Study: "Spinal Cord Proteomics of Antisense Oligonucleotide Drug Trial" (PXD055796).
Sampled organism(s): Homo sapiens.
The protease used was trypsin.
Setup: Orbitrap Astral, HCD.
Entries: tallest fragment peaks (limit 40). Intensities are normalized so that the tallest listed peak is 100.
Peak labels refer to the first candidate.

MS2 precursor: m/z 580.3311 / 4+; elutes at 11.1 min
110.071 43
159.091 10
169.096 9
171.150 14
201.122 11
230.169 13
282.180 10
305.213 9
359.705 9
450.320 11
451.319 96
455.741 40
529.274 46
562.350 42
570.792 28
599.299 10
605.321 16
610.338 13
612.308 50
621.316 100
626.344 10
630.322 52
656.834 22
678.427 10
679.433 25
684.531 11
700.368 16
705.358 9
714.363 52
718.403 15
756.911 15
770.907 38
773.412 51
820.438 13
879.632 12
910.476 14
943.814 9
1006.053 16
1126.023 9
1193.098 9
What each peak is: 451.319 = y1 +K[TMTpro] | 679.433 = y3 +VE | 626.344 = b3 +[TMTpro]-TYG | 773.412 = b4 +F | 910.476 = b5 +H | 455.741 = b5^2+ | 529.274 = b6^2+ +F | 630.322 = b8^2+ +TT | 714.363 = b10^2+ +PA | 770.907 = b11^2+ +L | 820.438 = b12^2+ +V | 562.350 = y2-H2O | 570.792 = b7-H2O^2+ | 621.316 = b8-H2O^2+ | 705.358 = b10-H2O^2+ | 169.096 = internal PA | 282.180 = internal PAL | 110.071 = imm. H | 305.213 = cleaved tag
Best candidate: [TMTpro]-TYGFHFTTPALVVEK[TMTpro]
Estimated probability: 0.99
Calculated mass: 2317.2967 Da; Precursor error: -0.6 ppm; Explained intensity: 69%; From protein: Cytoplasmic dynein 1 light intermediate chain 2 (DYNC1LI2, O43237); Organism: Homo sapiens; Neutral mass: 2317.295 Da; Order taken from the database: T1-G3, P9-A10, V13-E14